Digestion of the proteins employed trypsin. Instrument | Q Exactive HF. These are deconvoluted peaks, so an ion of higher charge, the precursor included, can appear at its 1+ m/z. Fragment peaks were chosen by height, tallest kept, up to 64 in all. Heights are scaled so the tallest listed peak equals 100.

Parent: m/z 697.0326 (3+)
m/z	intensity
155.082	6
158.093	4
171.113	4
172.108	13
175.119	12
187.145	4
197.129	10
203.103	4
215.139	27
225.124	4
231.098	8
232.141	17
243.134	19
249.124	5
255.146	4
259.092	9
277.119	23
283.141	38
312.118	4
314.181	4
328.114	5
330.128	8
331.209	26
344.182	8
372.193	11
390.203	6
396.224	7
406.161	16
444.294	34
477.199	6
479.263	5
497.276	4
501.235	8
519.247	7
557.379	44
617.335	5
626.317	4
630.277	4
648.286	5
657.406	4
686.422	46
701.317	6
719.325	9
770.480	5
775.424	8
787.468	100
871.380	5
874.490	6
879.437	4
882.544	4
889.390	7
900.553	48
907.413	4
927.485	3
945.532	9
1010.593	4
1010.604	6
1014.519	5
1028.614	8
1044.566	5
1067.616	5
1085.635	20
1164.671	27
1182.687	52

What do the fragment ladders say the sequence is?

The precursor is at m/z 697.0326, its charge is 3+, and its neutral mass is 2088.076 Da.

y series from the C-terminal end, starting value H2O + H+ (19.018):
y1 175.119: +156.101 = R
y2 232.141: +57.022 = G
y3 331.209: +99.068 = V
y4 444.294: +113.085 = L/I
y5 557.379: +113.085 = L/I
y6 686.422: +129.043 = E
y7 787.468: +101.046 = T
y8 900.553: +113.085 = L/I
y9 1028.614: +128.061 = Q
y10 1085.635: +57.021 = G
y11 1182.687: +97.052 = P
Taking the last y ion from MH+ leaves 906.40 = a stretch of undetermined residues

The b ladder begins at 1.007 (a proton) and is read from the N-terminus:
b2 243.134: +242.127 = a gap, perhaps E + L/I, or K + N
b3 390.203: +147.069 = F
b4 519.247: +129.044 = E
b5 648.286: +129.039 = E
b6 719.325: +71.039 = A
b8 907.413: +188.088 = a gap, perhaps S + T

The steps fix [242.127 Da]FEEA[188.088 Da]PGQLTELLVGR, where a mass stands for residues that they leave open. Leu and Ile weigh the same, so both are written L.

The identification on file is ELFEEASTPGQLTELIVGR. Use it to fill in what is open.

- EL: calculated 242.127, observed 242.127
- ST: calculated 188.080, observed 188.088
Calculated mass 2088.074 Da; observed 2088.076 Da.

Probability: 0.99
Ion assignments: {"155.082": "PG internal", "158.093": "y1-NH3", "175.119": "y1", "203.103": "TE-CO internal", "215.139": "a2", "225.124": "b2-H2O", "231.098": "TE internal", "232.141": "y2", "243.134": "b2", "249.124": "FE-CO internal", "259.092": "EE internal", "277.119": "FE internal", "283.141": "PGQ internal", "312.118": "EEA-H2O internal", "314.181": "y3-NH3", "330.128": "EEA internal", "331.209": "y3", "344.182": "LTE internal", "372.193": "b3-H2O", "390.203": "b3", "396.224": "PGQL internal", "406.161": "FEE internal", "444.294": "y4", "477.199": "FEEA internal", "497.276": "PGQLT internal", "501.235": "b4-H2O", "519.247": "b4", "557.379": "y5", "626.317": "PGQLTE internal", "630.277": "b5-H2O", "648.286": "b5", "686.422": "y6", "701.317": "b6-H2O", "719.325": "b6", "787.468": "y7", "882.544": "y8-H2O", "889.390": "b8-H2O", "900.553": "y8", "907.413": "b8", "1010.604": "y9-H2O", "1028.614": "y9", "1067.616": "y10-H2O", "1085.635": "y10", "1164.671": "y11-H2O", "1182.687": "y11"}